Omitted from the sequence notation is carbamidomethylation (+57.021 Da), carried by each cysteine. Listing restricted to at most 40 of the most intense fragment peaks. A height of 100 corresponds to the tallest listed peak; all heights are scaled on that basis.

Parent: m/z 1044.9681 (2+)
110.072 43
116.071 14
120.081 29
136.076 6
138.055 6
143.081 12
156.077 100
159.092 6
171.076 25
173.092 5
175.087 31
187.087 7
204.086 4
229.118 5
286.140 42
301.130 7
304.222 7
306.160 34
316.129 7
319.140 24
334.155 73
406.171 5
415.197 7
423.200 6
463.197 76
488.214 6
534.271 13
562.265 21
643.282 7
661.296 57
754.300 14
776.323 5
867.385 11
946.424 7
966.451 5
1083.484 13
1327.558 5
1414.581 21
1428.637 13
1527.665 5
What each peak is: 156.077: y1, 319.140: y2, 406.171: y3, 661.296: y6, 776.323: y7, 946.424: y9, 1083.484: y10, 1327.558: y12, 1414.581: y13, 1527.665: y14, 334.155: b2, 463.197: b3, 562.265: b4, 1428.637: b12, 301.130: y2-H2O, 643.282: y6-H2O, 306.160: a2, 534.271: a4, 229.118: internal EV, 286.140: internal GID, 316.129: internal WE, 415.197: internal WEV, 423.200: internal HGID, 110.072: imm(H), 120.081: imm(F), 136.076: imm(Y), 159.092: imm(W)
Interpretation: FWEVISDEHGIDPTGSYH
Confidence: very high
Could also be: none in contention
Modifications: none | Elemental formula: C95H129N23O31 | Theoretical neutral mass: 2087.9225 Da | Mass error: -0.4 ppm | Share of listed intensity explained: 81% | Precursor neutral mass: 2087.922 Da | Peptide ends: one end was not made by the enzyme | Order not fixed by the main ion series: F1-W2, D7-E8, G10-I11, P13-G15

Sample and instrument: Organism(s): Homo sapiens. Sample details: material: brain microvessels; extract: tryptic peptides (FASP). Proteolytic enzyme: trypsin. The spectra come from Q Exactive HF, and fragmentation was by HCD.